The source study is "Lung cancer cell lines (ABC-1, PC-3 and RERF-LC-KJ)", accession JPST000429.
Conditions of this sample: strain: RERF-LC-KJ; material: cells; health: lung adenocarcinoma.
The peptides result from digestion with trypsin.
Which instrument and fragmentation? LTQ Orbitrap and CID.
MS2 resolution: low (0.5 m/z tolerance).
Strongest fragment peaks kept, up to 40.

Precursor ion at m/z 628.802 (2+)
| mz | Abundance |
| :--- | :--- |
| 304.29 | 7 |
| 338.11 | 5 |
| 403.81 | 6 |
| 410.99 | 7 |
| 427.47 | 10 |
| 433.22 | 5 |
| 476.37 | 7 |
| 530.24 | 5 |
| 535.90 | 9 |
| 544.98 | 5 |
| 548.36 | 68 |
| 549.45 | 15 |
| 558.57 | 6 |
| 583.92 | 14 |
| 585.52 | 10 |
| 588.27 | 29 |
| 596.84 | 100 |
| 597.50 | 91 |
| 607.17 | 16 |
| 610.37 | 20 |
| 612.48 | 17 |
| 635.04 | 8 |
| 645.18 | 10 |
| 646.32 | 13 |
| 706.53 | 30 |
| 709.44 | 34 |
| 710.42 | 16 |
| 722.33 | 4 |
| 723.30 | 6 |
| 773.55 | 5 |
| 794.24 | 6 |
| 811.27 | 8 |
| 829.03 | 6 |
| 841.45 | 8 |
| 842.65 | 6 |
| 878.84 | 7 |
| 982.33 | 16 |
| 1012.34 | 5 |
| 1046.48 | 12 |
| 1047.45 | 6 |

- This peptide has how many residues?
  Peptide length = 10 residues.

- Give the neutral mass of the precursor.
  Multiplying (m/z − 1.00728) by 2 gives a neutral mass of 1255.589 Da.

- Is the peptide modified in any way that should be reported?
  Yes, report oxidation on M7.

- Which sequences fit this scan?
  RYLDSAM(+15.99)QEK (0.95)

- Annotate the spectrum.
  709.44 is y6, 433.22 is b3, 548.36 is b4, 706.53 is b6, 427.47 is b7++, 530.24 is b4-H2O, 549.45 is b4 isotope, 710.42 is y6 isotope

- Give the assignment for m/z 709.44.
  The signal at m/z 709.44 is annotated y6: the last 6 residues (SAMQEK), charge 1+.

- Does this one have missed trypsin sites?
  n = 1; after R1.